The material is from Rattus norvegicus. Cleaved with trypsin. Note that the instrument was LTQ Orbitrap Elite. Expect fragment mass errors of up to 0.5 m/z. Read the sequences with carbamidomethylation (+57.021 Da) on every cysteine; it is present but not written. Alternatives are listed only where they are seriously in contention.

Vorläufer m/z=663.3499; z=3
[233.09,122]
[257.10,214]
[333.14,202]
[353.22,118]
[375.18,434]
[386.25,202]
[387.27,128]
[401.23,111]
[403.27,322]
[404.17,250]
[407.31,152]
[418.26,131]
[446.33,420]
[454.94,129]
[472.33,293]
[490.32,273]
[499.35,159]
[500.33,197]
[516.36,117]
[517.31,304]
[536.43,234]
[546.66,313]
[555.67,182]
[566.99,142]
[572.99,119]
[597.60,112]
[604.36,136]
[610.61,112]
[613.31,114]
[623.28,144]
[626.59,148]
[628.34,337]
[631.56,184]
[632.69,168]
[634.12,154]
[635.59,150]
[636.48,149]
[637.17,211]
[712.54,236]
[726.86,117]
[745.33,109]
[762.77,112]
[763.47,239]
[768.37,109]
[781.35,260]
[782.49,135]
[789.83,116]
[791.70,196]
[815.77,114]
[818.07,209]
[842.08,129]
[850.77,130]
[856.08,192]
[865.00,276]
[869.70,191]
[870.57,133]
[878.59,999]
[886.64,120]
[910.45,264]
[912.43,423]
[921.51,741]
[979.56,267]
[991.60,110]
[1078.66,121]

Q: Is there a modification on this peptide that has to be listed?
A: None.

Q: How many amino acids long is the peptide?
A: Residues: 17.

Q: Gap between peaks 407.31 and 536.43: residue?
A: The spacing of 129.12 matches glutamate (E), whose residue mass is 129.04.

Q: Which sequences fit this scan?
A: HQTLSTLESIDVQEFIK (very high, 99%)

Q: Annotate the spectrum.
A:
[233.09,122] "unassigned"
[257.10,214] "unassigned"
[333.14,202] "unassigned"
[353.22,118] "unassigned"
[375.18,434] "unassigned"
[386.25,202] "unassigned"
[387.27,128] "unassigned"
[401.23,111] "unassigned"
[403.27,322] "unassigned"
[404.17,250] "unassigned"
[407.31,152] "y3"
[418.26,131] "unassigned"
[446.33,420] "unassigned"
[454.94,129] "unassigned"
[472.33,293] "unassigned"
[490.32,273] "unassigned"
[499.35,159] "b9++"
[500.33,197] "unassigned"
[516.36,117] "unassigned"
[517.31,304] "unassigned"
[536.43,234] "y4"
[546.66,313] "unassigned"
[555.67,182] "unassigned"
[566.99,142] "unassigned"
[572.99,119] "unassigned"
[597.60,112] "unassigned"
[604.36,136] "y10++ or b11-H2O++"
[610.61,112] "unassigned"
[613.31,114] "b11++"
[623.28,144] "unassigned"
[626.59,148] "unassigned"
[628.34,337] "unassigned"
[631.56,184] "unassigned"
[632.69,168] "unassigned"
[634.12,154] "unassigned"
[635.59,150] "unassigned"
[636.48,149] "unassigned"
[637.17,211] "unassigned"
[712.54,236] "unassigned"
[726.86,117] "b13++"
[745.33,109] "unassigned"
[762.77,112] "unassigned"
[763.47,239] "y6"
[768.37,109] "unassigned"
[781.35,260] "b7"
[782.49,135] "b7 isotope"
[789.83,116] "unassigned"
[791.70,196] "b14++"
[815.77,114] "unassigned"
[818.07,209] "unassigned"
[842.08,129] "unassigned"
[850.77,130] "unassigned"
[856.08,192] "unassigned"
[865.00,276] "b15++"
[869.70,191] "unassigned"
[870.57,133] "unassigned"
[878.59,999] "y7"
[886.64,120] "unassigned"
[910.45,264] "b8"
[912.43,423] "b16-H2O++"
[921.51,741] "b16++"
[979.56,267] "unassigned"
[991.60,110] "y8"
[1078.66,121] "y9"

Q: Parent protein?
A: Cadherin 18 (Cdh18, F1M702), residues 701 to 717.

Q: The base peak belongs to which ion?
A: m/z 878.59 represents y7, namely the last 7 residues (DVQEFIK), charge 1+.

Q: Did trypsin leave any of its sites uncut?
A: No site was missed.

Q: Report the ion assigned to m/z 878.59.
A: Ion y7 is the peak at m/z 878.59: the last 7 residues (DVQEFIK), charge 1+.